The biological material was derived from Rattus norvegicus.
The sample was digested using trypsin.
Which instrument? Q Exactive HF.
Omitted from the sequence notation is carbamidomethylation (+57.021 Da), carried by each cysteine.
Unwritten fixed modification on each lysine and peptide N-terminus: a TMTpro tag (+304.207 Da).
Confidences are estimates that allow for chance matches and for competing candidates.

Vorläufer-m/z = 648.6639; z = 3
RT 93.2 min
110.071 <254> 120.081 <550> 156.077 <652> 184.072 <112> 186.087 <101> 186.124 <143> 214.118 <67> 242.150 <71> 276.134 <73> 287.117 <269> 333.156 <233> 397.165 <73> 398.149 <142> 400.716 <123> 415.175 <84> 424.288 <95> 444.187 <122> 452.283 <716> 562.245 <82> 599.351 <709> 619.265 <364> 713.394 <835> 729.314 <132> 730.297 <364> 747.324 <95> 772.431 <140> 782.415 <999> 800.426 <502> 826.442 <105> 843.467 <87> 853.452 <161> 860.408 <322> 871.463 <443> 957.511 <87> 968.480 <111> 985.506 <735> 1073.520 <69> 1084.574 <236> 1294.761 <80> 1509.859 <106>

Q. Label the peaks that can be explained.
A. immonium H at 110.071, immonium F at 120.081, y1 at 156.077, internal AN at 186.087, internal NV-28 at 186.124, internal NV at 214.118, internal LQ at 242.150, internal FQ at 276.134, y2 at 287.117, internal QGF at 333.156, y3-18 at 397.165, y3-17 at 398.149, y3 at 415.175, a1 at 424.288, b1 at 452.283, y4 at 562.245, b2 at 599.351, y5 at 619.265, b3 at 713.394, y6-17 at 730.297, y6 at 747.324, a4 at 772.431, b4-18 at 782.415, b4 at 800.426, a5 at 843.467, b5-18 at 853.452, y7 at 860.408, b5 at 871.463, a6 at 957.511, b6-17 at 968.480, b6 at 985.506, y9 at 1073.520, b7 at 1084.574

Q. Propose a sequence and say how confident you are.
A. FFNSANVLQGFQMH, 0.99

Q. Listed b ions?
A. b1, b2, b3, b4, b5, b6 and b7.